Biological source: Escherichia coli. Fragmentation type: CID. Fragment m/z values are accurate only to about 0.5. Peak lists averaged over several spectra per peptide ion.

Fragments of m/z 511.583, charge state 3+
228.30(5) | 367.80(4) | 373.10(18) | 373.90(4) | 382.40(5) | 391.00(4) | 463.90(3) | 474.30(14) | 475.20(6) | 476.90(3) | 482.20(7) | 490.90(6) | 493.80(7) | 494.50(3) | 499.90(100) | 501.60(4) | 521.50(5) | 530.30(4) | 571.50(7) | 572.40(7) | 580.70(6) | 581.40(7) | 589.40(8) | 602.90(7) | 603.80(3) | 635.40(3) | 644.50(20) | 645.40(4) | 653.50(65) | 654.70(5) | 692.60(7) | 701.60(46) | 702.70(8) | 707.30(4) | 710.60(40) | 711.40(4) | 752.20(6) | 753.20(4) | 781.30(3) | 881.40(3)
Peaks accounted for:
* 228.30 = b2
* 373.10 = y3
* 474.30 = y4
* 475.20 = y4 13C
* 490.90 = y8^2
* 530.30 = b9^2
* 589.40 = y5
* 602.90 = y10^2
* 644.50 = y11-H2O^2
* 653.50 = y11^2
* 701.60 = y12-H2O^2
* 710.60 = y12^2
* 781.30 = b7
* 881.40 = y7
Proposed sequence: INTSHVEYDTPTR
Reliability: confident, 99%
Modifications: none
Elemental formula: C65H101N19O24
Calculated monoisotopic mass: 1531.7267 Da
Matched intensity: 52%
Cleavages seen: 9 of 12